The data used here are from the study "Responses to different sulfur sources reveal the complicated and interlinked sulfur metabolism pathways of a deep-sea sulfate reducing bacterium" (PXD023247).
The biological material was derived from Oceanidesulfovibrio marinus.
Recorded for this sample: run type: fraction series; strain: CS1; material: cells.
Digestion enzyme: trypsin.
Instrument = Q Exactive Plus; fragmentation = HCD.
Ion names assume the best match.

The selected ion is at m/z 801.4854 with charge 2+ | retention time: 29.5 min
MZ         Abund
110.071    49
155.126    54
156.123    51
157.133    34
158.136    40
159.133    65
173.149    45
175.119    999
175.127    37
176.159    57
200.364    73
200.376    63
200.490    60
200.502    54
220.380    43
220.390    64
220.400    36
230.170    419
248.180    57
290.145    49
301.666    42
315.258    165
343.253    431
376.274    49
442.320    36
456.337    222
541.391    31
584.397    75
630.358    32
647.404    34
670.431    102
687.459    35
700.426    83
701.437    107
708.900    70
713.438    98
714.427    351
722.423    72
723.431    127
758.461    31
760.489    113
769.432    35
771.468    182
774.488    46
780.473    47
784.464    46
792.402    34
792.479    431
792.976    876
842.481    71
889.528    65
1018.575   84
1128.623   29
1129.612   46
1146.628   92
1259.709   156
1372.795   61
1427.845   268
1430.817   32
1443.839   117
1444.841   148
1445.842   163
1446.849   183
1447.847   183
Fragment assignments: y1 175.119 | y2 290.145 | y3 647.404 | y4 760.489 | y5 889.528 | y6 1018.575 | y7 1146.628 | y8 1259.709 | y8²⁺ 630.358 | b1 343.253 | b2 456.337 | b3 584.397 | b4 713.438 | b5 842.481 | b8 1427.845 | b8²⁺ 714.427 | y7-H2O 1128.623 | y7-NH3 1129.612 | a1 315.258 | precursor-H2O²⁺ 792.479 | precursor-NH3²⁺ 792.976 | cleaved tag 230.170
Top hit: (tmt)-LLQEEIK(tmt)DR (secure, 99%)
Modifications: a TMT 6/10/11-plex tag on the N-terminus and a TMT 6/10/11-plex tag on K7
Formula: C65[13C]8H126N16[15N]2O21
Bonds covered: 8 of 8
Protein: ATP-dependent Clp protease ATP-binding subunit ClpA (clpA, A0A6P1ZJ79)
Residues: 709-717
Taxon: Oceanidesulfovibrio marinus
Order not fixed by the main ion series: none